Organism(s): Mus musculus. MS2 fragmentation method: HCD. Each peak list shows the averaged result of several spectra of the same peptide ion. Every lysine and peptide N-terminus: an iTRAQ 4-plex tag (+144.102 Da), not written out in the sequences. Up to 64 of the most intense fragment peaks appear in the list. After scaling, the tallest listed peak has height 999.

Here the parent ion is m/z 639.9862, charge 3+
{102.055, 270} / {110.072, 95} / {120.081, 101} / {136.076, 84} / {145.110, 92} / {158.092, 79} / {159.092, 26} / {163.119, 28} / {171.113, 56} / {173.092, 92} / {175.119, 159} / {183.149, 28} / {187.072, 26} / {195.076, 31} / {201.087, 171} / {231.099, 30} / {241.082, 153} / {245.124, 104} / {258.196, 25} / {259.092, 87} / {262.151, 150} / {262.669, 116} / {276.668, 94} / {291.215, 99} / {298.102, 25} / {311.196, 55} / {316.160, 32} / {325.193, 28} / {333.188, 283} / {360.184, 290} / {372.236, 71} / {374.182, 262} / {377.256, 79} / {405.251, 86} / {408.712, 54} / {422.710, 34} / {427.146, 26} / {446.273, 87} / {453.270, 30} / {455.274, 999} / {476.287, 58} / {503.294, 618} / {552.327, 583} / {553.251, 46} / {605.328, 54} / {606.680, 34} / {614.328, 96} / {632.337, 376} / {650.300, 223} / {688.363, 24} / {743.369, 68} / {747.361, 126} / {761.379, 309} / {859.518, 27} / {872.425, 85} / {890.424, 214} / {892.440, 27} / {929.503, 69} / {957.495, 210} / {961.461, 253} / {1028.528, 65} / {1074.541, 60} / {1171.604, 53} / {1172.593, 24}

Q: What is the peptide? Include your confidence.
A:
- LNT[Phospho]PPPLAEEEGLASR	0.99

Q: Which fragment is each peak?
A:
mz,ion
102.055,E immonium
145.110,intact tag
158.092,y1-NH3
171.113,internal GL
173.092,internal AE-CO
175.119,y1
187.072,internal EG
201.087,internal AE
231.099,internal EE-CO
241.082,internal EE-H2O
245.124,y2-NH3
258.196,b1
259.092,internal EE
262.151,y2
316.160,y3-NH3
333.188,y3
372.236,b2
405.251,internal PPPL
446.273,y4
455.274,b3-H3PO4
476.287,internal PPPLA
503.294,y5
552.327,b4-H3PO4
553.251,b3
605.328,internal PPPLAE
614.328,y6-H2O
632.337,y6
650.300,b4
743.369,y7-H2O
747.361,b5
761.379,y7
859.518,b7-H3PO4
890.424,y8
929.503,a7
957.495,b7
961.461,y9
1028.528,b8
1074.541,y10
1171.604,y11
1172.593,y11 iso1

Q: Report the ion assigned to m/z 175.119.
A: The m/z 175.119 peak is y1, meaning the last residue (R), charge 1+.